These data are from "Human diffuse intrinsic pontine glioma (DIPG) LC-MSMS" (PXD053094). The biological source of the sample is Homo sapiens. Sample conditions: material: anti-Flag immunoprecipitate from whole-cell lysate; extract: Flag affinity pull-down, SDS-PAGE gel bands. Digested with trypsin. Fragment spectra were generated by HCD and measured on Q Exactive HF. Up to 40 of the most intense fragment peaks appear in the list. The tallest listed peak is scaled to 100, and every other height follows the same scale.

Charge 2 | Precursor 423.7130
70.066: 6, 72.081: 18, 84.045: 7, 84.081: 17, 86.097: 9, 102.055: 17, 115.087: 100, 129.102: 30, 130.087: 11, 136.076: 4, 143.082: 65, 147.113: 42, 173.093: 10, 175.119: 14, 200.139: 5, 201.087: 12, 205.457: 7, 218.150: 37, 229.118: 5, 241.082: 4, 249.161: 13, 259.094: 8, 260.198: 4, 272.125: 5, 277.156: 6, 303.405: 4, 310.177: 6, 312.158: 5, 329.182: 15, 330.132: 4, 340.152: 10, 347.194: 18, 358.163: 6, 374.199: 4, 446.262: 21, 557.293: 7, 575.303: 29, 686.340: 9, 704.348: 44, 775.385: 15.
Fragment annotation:
- 147.113: y1
- 218.150: y2
- 347.194: y3
- 446.262: y4
- 575.303: y5
- 704.348: y6
- 775.385: y7
- 143.082: b2
- 272.125: b3
- 129.102: y1-H2O
- 130.087: y1-NH3
- 200.139: y2-H2O
- 329.182: y3-H2O
- 557.293: y5-H2O
- 686.340: y6-H2O
- 115.087: a2
- 173.093: internal AE-CO
- 201.087: internal AE
- 229.118: internal EV
- 241.082: internal EE-H2O
- 259.094: internal EE
- 330.132: internal AEE
- 340.152: internal EEV-H2O
- 358.163: internal EEV
- 72.081: Imm-V
- 84.045: Imm-E-H2O
- 84.081: Imm-K-NH3
- 102.055: Imm-E
Assignment: AAEEVEAK - 99%
Modified residues: none | Formula: C35H59N9O15 | Precursor error: -1.9 ppm | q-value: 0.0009 | Order not shown by the fragments: none